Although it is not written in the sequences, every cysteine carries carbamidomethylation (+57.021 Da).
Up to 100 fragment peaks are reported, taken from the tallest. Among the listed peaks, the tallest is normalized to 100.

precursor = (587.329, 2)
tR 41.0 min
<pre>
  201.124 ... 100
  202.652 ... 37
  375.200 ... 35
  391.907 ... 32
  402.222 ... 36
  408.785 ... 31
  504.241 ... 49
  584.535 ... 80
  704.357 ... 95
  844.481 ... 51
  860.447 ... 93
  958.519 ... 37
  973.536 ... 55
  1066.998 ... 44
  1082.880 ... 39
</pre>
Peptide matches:
- SLLGVK(+72.02)ENNK (confidence 0.90)
Chemical formula: C50H88N14O18
Share of listed intensity explained: 57%
Backbone bonds with an ion: 6 of 9
From protein: RNA-binding protein with serine-rich domain 1 (RNPS1, Q15287)
Position in protein: 10-19
Residues the ladder does not order: S1-L2, N8-K10
Labelled peaks:
  201.124 b2
  375.200 y3
  402.222 y6 2+
  504.241 y4
  704.357 y5
  860.447 y7
  973.536 y8

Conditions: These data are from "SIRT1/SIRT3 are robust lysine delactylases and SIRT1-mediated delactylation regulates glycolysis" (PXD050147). Source species: Homo sapiens. HepG2 cell lysates were digested in solution with trypsin. Peptides were enriched with pan anti-Kla or pan anti-Kac antibody beads in NETN buffer, eluted with 0.1% TFA, and analysed label-free on a Q Exactive HF. Conditions of this sample: strain: HepG2; material: cells; health: hepatoblastoma; genotype: wild type; extract: lysine lactylation peptide enrichment (pan anti-Kla). Proteins were cut into peptides with trypsin. Instrument: Q Exactive HF (fragmentation by HCD).